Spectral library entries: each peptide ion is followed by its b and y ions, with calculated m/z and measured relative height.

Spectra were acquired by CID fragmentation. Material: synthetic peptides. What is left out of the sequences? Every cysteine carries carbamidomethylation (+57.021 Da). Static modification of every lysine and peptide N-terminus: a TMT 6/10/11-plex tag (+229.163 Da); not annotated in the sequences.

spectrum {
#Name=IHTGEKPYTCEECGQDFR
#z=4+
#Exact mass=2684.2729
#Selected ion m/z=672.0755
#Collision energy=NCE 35
635.326: 100 "b12+++"; 788.705: 63 "b16+++"
592.311: 59 "b11+++"; 782.325: 48 "y6+"
562.845: 38 "b6++"; 688.669: 33 "b13+++"
322.187: 31 "y2+"; 622.294: 30 "y5+"
651.248: 26 "y10++"; 952.485: 17 "b12++"
549.297: 14 "b10+++"; 887.964: 14 "b11++"
911.368: 13 "y7+"; 692.903: 12 "b8++"
743.427: 12 "b9++"; 750.363: 11 "b15+++"
375.566: 8 "b6+++"; 391.666: 8 "y6++"
437.214: 8 "y3+"; 462.271: 8 "b8+++"
495.954: 8 "b9+++"; 683.307: 8 "y14+++"
707.676: 8 "b14+++"; 480.313: 7 "b2+"
565.273: 7 "y4+"; 781.306: 7 "y12++"
837.728: 7 "b17+++"; 384.216: 6 "b5++"
611.371: 6 "b7++"; 702.314: 5 "y15+++"
1040.410: 5 "y8+"; 456.187: 4 "y7++"
600.724: 4 "y9++"; 640.292: 4 "y13+++"
735.996: 4 "y16+++"; 823.442: 4 "b10++"
767.425: 3 "b5+"; 1200.441: 3 "y9+"
319.695: 2 "b4++"; 343.254: 2 "b1+"
520.709: 2 "y8++"; 581.361: 2 "b3+"
638.382: 2 "b4+"; 732.780: 2 "y11++"
959.935: 2 "y13++"; 1024.456: 2 "y14++"
1032.500: 2 "b13++"; 1052.967: 2 "y15++"
240.660: 1 "b2++"; 291.184: 1 "b3++"
407.917: 1 "b7+++"; 1103.491: 1 "y16++"
1301.489: 1 "y10+"; 1561.605: 1 "y12+"
}

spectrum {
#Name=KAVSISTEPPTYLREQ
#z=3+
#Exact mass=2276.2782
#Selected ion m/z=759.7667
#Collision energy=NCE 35
637.890: 100 "b8++"; 1003.521: 67 "y8+"
502.264: 22 "y8++"; 422.786: 16 "b4++"
573.368: 16 "b7++"; 906.468: 16 "y7+"
1274.772: 16 "b8+"; 479.328: 15 "b5++"
522.845: 12 "b6++"; 686.416: 12 "b9++"
379.270: 9 "b3++"; 708.367: 5 "y5+"
453.738: 4 "y7++"; 545.304: 4 "y4+"
809.415: 4 "y6+"; 1132.563: 4 "y9+"
1320.643: 4 "y11+"; 329.736: 3 "b2++"
658.465: 3 "b2+"; 717.367: 3 "y12++"
957.650: 3 "b5+"; 1044.682: 3 "b6+"
1233.611: 3 "y10+"; 432.220: 2 "y3+"
587.428: 2 "b1+"; 810.417: 2 "y14++"
844.566: 2 "b4+"; 923.540: 2 "b13++"
1066.112: 2 "b15++"; 1145.729: 2 "b7+"
1520.759: 2 "y13+"; 294.218: 1 "b1++"
617.309: 1 "y10++"; 785.466: 1 "b11++"
845.936: 1 "y15++"
}

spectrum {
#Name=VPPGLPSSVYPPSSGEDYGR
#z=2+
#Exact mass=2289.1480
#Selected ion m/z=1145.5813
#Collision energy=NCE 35
981.466: 100 "y19++"; 1064.464: 15 "y10+"
1961.924: 10 "y19+"; 1597.713: 9 "y15+"
1227.528: 7 "y11+"; 1226.698: 6 "b10+"
395.204: 5 "y3+"; 693.450: 3 "b5+"
329.239: 2 "b1+"; 870.359: 2 "y8+"
932.939: 2 "y18++"; 1063.635: 2 "b9+"
1767.818: 2 "y17+"; 1895.959: 2 "b17+"
967.412: 1 "y9+"
}

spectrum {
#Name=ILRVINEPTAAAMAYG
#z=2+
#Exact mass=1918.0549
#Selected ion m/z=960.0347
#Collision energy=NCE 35
840.987: 100 "b14++"; 739.948: 89 "b12++"
805.469: 40 "b13++"; 704.430: 36 "b11++"
922.519: 20 "b15++"; 1067.677: 14 "b7+"
668.911: 7 "b10++"; 824.592: 6 "b5+"
1478.889: 6 "b12+"; 938.635: 5 "b6+"
1407.852: 5 "b11+"; 1336.815: 4 "b10+"
633.393: 3 "b9++"; 852.392: 3 "y9+"
612.439: 2 "b3+"; 1265.778: 2 "b9+"
1609.930: 2 "b13+"; 343.254: 1 "b1+"
711.508: 1 "b4+"; 1576.815: 1 "y15+"
1680.967: 1 "b14+"
}

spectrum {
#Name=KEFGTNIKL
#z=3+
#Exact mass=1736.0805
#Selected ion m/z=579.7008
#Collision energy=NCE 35
358.739: 100 "b2++"; 568.329: 97 "b6++"
489.360: 88 "y2+"; 624.871: 63 "b7++"
716.471: 53 "b2+"; 511.316: 44 "y7++"
432.273: 38 "b3++"; 874.556: 38 "y6+"
460.784: 31 "b4++"; 602.444: 31 "y3+"
1021.608: 25 "b5+"; 817.534: 16 "y5+"
294.218: 12 "b1++"; 1248.735: 9 "b7+"
587.428: 6 "b1+"; 920.561: 6 "b4+"
1135.651: 6 "b6+"; 1150.667: 6 "y8+"
575.837: 3 "y8++"; 863.539: 3 "b3+"
}

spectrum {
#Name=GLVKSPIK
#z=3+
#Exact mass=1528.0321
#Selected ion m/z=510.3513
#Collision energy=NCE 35
586.413: 100 "y3+"; 472.321: 94 "b5++"
428.805: 80 "b4++"; 376.276: 52 "y1+"
489.360: 47 "y2+"; 577.389: 47 "b7++"
673.445: 43 "y4+"; 499.344: 40 "b3+"
565.389: 33 "y6++"; 515.855: 28 "y5++"
400.276: 24 "b2+"; 621.931: 22 "y7++"
287.192: 12 "b1+"; 520.847: 7 "b6++"
293.710: 5 "y3++"; 188.642: 4 "y1++"
856.602: 4 "b4+"; 943.634: 3 "b5+"
1030.703: 2 "y5+"; 1153.771: 2 "b7+"
}

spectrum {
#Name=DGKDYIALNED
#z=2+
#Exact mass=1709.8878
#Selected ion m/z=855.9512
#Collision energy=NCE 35
789.432: 100 "b10++"; 611.348: 91 "b7++"
724.911: 81 "b9++"; 667.890: 63 "b8++"
874.503: 50 "b4+"; 575.829: 49 "b6++"
1366.705: 24 "y10+"; 519.287: 20 "b5++"
1150.651: 18 "b6+"; 561.251: 17 "y5+"
345.197: 16 "b1+"; 837.399: 11 "y7+"
1221.688: 11 "b7+"; 1334.772: 8 "b8+"
1037.567: 7 "b5+"; 377.130: 4 "y3+"
759.477: 4 "b3+"; 402.219: 1 "b2+"
}

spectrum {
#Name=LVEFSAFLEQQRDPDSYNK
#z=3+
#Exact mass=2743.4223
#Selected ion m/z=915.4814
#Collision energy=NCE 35
1003.015: 100 "b15++"; 896.975: 81 "b13++"
740.414: 72 "y4+"; 1201.595: 47 "y18++"
952.494: 40 "y6+"; 1152.061: 18 "y17++"
571.365: 16 "b3+"; 343.254: 15 "b1+"
1087.539: 14 "y16++"; 376.276: 13 "y1+"
442.323: 12 "b2+"; 805.466: 11 "b5+"
861.436: 11 "y12++"; 1136.655: 11 "b8+"
839.462: 9 "b12++"; 876.503: 9 "b6+"
1023.571: 9 "b7+"; 1185.084: 9 "b18++"
934.971: 8 "y13++"; 970.489: 8 "y14++"
1128.063: 8 "b17++"; 1265.698: 8 "b9+"
490.319: 7 "y2+"; 653.382: 7 "y3+"
855.441: 4 "y5+"; 1046.531: 4 "b16++"
1067.521: 4 "y7+"; 476.750: 3 "y6++"
612.315: 3 "y8++"; 1014.005: 2 "y15++"
1351.680: 2 "y9+"; 1393.756: 2 "b10+"
1521.815: 2 "b11+"; 1792.943: 2 "b13+"
534.264: 1 "y7++"
}

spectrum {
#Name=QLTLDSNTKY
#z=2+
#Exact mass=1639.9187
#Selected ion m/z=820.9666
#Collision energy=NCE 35
841.462: 100 "y5+"; 800.472: 96 "b5+"
358.229: 42 "b1+"; 471.313: 34 "b2+"
572.361: 29 "b3+"; 956.489: 26 "y6+"
1170.620: 22 "y8+"; 640.387: 16 "y3+"
685.445: 15 "b4+"; 1069.573: 15 "y7+"
539.339: 13 "y2+"; 1283.704: 10 "y9+"
754.430: 7 "y4+"; 642.356: 5 "y9++"
887.504: 5 "b6+"; 1001.547: 5 "b7+"
1102.594: 4 "b8+"; 585.814: 1 "y8++"
}

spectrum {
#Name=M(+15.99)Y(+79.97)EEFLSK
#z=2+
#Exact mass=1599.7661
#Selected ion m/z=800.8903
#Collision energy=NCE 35
723.460: 100 "y4+"; 463.308: 83 "y2+"
1138.473: 50 "b6+"; 576.392: 46 "y3+"
376.276: 40 "y1+"; 852.503: 35 "y5+"
878.320: 32 "b4+"; 1224.575: 30 "y7+"
1025.389: 28 "b5+"; 749.278: 18 "b3+"
981.545: 14 "y6+"; 377.206: 10 "b1+"
1225.505: 9 "b7+"; 620.235: 5 "b2+"
}

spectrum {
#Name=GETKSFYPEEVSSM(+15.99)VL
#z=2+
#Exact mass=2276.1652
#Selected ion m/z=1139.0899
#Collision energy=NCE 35
1271.704: 100 "b7+"; 863.459: 80 "b11++"
1073.543: 79 "b15++"; 1108.640: 67 "b6+"
813.924: 57 "b10++"; 1024.008: 57 "b14++"
906.975: 56 "b12++"; 950.491: 43 "b13++"
1006.476: 36 "y9+"; 749.403: 25 "b9++"
1725.910: 15 "b11+"; 961.572: 14 "b5+"
1626.842: 13 "b10+"; 874.540: 12 "b4+"
1497.799: 12 "b9+"; 909.423: 9 "y8+"
1169.539: 7 "y10+"; 780.381: 5 "y7+"
416.234: 4 "b2+"; 517.282: 4 "b3+"
651.338: 4 "y6+"; 1812.942: 4 "b12+"
684.882: 3 "b8++"; 880.953: 3 "y13++"
931.476: 3 "y14++"; 995.998: 3 "y15++"
552.270: 2 "y5+"; 1403.640: 2 "y12+"
1899.974: 2 "b13+"; 1368.756: 1 "b8+"
1760.898: 1 "y13+"; 1861.945: 1 "y14+"
}